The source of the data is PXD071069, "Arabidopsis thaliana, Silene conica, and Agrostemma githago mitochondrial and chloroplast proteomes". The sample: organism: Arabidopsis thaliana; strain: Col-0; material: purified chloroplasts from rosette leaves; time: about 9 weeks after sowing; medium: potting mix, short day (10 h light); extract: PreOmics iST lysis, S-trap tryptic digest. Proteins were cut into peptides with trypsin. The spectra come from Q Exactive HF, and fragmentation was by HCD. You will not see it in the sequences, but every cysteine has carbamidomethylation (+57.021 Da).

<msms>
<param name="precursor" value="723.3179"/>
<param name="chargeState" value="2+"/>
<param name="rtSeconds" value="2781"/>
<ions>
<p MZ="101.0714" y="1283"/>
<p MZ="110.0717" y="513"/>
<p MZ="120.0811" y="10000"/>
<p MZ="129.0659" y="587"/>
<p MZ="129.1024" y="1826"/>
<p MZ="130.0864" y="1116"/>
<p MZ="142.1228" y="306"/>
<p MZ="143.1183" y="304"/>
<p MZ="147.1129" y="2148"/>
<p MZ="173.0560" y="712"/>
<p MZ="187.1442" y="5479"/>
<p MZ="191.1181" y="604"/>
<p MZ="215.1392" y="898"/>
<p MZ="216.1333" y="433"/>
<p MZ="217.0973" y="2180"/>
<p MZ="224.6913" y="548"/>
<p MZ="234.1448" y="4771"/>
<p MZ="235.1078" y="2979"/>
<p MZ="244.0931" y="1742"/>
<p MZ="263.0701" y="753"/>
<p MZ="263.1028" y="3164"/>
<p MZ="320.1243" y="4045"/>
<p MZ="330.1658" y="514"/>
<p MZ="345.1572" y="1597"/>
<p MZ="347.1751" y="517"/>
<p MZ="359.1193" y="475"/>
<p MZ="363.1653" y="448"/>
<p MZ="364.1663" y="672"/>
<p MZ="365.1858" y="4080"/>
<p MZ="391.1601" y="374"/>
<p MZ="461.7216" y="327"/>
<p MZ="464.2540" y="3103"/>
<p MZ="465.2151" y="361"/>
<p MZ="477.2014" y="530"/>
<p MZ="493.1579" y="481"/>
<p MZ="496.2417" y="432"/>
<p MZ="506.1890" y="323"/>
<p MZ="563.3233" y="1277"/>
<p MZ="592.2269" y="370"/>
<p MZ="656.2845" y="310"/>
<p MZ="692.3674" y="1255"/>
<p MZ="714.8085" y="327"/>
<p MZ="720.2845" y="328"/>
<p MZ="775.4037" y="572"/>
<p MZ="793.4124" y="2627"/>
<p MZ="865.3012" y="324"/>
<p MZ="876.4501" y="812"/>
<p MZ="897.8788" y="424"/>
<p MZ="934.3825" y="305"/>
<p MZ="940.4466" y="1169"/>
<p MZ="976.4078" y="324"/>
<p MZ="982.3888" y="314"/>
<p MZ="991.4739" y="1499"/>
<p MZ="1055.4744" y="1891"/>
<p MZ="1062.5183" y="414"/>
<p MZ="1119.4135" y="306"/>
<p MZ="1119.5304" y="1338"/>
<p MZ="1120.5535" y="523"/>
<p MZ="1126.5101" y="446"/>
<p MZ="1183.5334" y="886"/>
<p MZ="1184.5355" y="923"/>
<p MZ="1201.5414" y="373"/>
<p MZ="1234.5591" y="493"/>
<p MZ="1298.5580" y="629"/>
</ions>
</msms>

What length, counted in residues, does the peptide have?
The peptide has 13 residues.

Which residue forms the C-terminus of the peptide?
Lysine, K.

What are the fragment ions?
147.11 = y1 +K, 234.14 = y2 +S, 365.19 = y3 +M, 464.25 = y4 +V, 563.32 = y5 +V, 692.37 = y6 +E, 793.41 = y7 +T, 940.45 = y8 +M(+15.99), 1055.47 = y9 +D, 1126.51 = y10 +A, 1183.53 = y11 +G, 1298.56 = y12 +D, 263.10 = b2 +FD, 320.12 = b3 +G, 391.16 = b4 +A, 506.19 = b5 +D, 982.39 = b9, 129.10 = y1-H2O, 130.09 = y1-NH3, 216.13 = y2-H2O, 347.18 = y3-H2O, 775.40 = y7-H2O, 876.45 = y8-CH4SO, 461.72 = y8-H2O 2+, 991.47 = y9-CH4SO, 1062.52 = y10-CH4SO, 1119.53 = y11-CH4SO, 1234.56 = y12-CH4SO, 865.30 = b8-H2O, 235.11 = a2, 363.17 = a4, 714.81 = parent-NH3 2+, 101.07 = int(GA-CO), 129.07 = int(GA), 173.06 = int(DG), 244.09 = int(DGA), 263.07 = int(DM(+15.99)), 330.17 = int(TEV), 359.12 = int(DGAD), 477.20 = int(M(+15.99)TEV), 493.16 = int(DM(+15.99)TE), 120.08 = Imm-F, 1184.54 = y11 isotope

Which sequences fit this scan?
FDGADM(+15.99)TEVVMSK (secure)

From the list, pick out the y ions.
y1, y2, y3, y4, y5, y6, y7, y8, y9, y10, y11 and y12.

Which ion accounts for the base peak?
Peak at m/z 120.0811, assigned Imm-F: the immonium ion of phenylalanine.